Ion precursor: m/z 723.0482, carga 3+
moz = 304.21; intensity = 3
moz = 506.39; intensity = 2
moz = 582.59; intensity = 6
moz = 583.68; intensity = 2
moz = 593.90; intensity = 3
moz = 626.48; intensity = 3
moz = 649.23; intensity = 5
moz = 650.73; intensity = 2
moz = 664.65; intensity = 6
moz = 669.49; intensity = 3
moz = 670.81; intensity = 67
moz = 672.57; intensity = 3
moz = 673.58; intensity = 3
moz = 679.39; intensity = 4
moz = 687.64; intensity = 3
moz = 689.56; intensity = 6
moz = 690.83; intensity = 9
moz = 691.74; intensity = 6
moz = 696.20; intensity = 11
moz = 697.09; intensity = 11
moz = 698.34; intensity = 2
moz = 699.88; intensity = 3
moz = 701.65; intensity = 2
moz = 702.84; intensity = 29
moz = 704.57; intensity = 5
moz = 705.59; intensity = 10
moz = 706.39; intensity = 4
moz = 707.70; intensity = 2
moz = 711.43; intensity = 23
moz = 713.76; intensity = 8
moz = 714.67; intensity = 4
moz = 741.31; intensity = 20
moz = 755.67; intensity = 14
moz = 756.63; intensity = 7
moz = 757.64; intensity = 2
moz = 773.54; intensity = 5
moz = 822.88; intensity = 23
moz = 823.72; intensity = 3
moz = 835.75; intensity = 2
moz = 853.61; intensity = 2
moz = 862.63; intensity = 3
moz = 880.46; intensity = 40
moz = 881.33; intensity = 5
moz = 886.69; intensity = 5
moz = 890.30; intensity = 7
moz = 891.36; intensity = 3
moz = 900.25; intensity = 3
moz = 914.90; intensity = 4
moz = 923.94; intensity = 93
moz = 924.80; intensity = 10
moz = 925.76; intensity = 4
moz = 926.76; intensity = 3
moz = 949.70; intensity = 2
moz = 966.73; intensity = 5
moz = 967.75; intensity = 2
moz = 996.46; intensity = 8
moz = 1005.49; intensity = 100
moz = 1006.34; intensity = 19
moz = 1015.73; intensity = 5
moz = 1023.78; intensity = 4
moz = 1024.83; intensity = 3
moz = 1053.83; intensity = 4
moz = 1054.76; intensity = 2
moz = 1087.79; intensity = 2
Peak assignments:
y6: 669.49
y12++: 705.59
y14++: 822.88
y15++: 880.46
y16++: 923.94
y17++: 1005.49
y17+++: 670.81
Proposed peptide: GTYSDYAILQEEQLALKPK
Confidence in the match: 0.99
Modified residues: none
Theoretical neutral mass: 2166.1208 Da
Mass error: +0.9 ppm
Intensity explained: 51%
Bond coverage: 6 of 18

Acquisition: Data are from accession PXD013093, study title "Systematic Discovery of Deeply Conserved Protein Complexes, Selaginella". Sampled organism(s): Selaginella moellendorffii. Experimental condition: run type: fraction series; material: green tissue; extract: native protein extract, size exclusion chromatography; fraction: SEC fraction 20. Enzyme: trypsin. Instrument for these spectra: Orbitrap Fusion Lumos. Fragment masses are of low resolution, good to about 0.5 m/z.